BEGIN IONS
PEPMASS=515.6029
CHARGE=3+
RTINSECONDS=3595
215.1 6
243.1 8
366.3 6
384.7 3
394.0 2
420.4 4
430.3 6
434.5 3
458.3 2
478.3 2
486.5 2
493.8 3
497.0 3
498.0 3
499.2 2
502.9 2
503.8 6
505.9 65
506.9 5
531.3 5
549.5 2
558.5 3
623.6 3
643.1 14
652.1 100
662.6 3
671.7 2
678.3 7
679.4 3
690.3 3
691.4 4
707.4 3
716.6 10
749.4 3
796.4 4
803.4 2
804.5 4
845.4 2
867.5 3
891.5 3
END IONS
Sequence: IEGPDKGVAFTPEGK - very strong, 99%
Calculated monoisotopic mass: 1543.7882 Da
Mass error: -0.9 ppm
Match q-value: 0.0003
Order not shown by the fragments: G3-V8, P12-K15
Fragment annotation:
215.1	a2
243.1	b2
430.3	y4
531.3	y5
558.5	b11^2+
643.1	y13-H2O^2+
652.1	y13^2+
678.3	y6
716.6	y14^2+
749.4	y7
796.4	b8
867.5	b9

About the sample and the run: The peptides result from digestion with trypsin. Mass spectrometer: LTQ Orbitrap. Fragmentation method: CID. Low-resolution MS/MS; allow 0.5 m/z on fragment masses.